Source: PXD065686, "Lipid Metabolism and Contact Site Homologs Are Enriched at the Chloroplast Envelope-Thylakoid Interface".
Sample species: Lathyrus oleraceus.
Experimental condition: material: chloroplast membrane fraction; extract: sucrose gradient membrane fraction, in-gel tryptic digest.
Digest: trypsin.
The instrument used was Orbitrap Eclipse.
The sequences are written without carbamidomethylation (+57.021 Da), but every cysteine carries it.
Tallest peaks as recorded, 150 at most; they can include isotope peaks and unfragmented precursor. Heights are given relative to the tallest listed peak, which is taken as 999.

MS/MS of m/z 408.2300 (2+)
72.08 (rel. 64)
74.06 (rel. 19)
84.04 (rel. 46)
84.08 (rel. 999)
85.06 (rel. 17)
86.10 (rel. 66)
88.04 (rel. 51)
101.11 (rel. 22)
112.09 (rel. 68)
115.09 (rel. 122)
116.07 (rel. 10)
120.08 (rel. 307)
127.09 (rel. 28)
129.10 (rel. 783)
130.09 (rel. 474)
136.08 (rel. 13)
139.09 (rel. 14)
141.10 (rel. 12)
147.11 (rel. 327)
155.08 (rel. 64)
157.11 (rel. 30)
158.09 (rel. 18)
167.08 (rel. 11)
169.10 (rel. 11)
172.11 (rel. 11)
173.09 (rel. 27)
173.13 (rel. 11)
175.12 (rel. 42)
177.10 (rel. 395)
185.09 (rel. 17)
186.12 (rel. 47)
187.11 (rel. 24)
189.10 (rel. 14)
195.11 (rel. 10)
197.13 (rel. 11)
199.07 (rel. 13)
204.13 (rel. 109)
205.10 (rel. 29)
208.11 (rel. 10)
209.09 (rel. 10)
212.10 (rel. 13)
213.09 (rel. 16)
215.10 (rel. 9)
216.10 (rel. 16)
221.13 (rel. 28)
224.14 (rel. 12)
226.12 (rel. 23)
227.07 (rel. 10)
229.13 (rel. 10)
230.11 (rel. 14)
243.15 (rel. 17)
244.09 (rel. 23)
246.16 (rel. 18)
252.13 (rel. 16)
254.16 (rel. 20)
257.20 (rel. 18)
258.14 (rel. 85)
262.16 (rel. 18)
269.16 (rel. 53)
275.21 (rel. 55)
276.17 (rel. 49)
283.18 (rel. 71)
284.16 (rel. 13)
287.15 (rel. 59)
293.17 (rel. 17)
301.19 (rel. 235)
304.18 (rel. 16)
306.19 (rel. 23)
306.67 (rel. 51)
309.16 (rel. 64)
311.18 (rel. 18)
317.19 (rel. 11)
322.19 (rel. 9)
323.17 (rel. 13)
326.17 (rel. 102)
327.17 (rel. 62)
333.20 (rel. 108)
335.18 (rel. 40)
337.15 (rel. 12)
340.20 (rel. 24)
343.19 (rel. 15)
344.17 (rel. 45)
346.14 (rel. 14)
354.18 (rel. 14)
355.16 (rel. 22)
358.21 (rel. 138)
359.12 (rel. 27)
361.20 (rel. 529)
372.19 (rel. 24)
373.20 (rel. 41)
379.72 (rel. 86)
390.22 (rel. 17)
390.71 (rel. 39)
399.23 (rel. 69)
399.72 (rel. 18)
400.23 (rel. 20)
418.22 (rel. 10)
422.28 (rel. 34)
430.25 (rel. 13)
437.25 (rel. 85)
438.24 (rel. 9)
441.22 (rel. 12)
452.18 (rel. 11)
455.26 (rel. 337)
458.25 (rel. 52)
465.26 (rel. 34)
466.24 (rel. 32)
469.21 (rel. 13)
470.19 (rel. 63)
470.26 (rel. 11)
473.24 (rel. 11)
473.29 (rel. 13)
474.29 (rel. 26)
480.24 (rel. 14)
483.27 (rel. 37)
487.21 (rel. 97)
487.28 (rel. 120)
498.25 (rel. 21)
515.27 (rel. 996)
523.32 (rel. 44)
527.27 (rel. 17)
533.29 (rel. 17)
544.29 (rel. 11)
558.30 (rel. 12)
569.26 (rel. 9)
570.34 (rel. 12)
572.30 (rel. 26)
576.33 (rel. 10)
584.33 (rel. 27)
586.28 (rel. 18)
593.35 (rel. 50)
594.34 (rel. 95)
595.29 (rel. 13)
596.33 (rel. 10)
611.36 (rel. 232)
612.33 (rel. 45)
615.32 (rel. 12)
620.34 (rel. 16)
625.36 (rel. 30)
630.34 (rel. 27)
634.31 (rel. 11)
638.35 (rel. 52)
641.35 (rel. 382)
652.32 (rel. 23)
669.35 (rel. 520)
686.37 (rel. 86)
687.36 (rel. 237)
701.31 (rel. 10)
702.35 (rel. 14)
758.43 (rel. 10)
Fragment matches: 147.11 y1 | 204.13 y2 | 301.19 y3 | 358.21 y4 | 455.26 y5 | 611.36 y6 | 306.19 y6^2+ | 758.43 y7 | 379.72 y7^2+ | 205.10 b2 | 361.20 b3 | 458.25 b4 | 515.27 b5 | 258.14 b5^2+ | 612.33 b6 | 306.67 b6^2+ | 669.35 b7 | 335.18 b7^2+ | 129.10 y1-18 | 130.09 y1-17 | 186.12 y2-18 | 187.11 y2-17 | 283.18 y3-18 | 284.16 y3-17 | 340.20 y4-18 | 438.24 y5-17 | 594.34 y6-17 | 343.19 b3-18 | 344.17 b3-17 | 441.22 b4-17 | 498.25 b5-17 | 652.32 b7-17 | 326.17 b7-18^2+ | 177.10 a2 | 333.20 a3 | 430.25 a4 | 487.28 a5 | 584.33 a6 | 641.35 a7 | 399.23 prec-18^2+ | 399.72 prec-17^2+ | 127.09 int PG-28 | 155.08 int PG | 212.10 int GPG | 252.13 int PGP | 254.16 int RP | 304.18 int FR | 309.16 int PGPG | 311.18 int RPG | 84.08 immonium K-17 | 101.11 immonium K | 112.09 immonium R-17 | 120.08 immonium F
Hits:
- GFRPGPGK - 99%
Calculated monoisotopic mass: 814.4450 Da
Intensity explained: 76%
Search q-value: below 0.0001
Precursor neutral mass: 814.445 Da
Likely co-fragmented peptide: KNEDVDTFKK (3+, m/z 408.55): 243.15 b2 | 275.21 y2 | 372.19 b3 | 422.28 y3 | 487.21 b4 | 523.32 y4 | 586.28 b5 | 638.35 y5 | 701.31 b6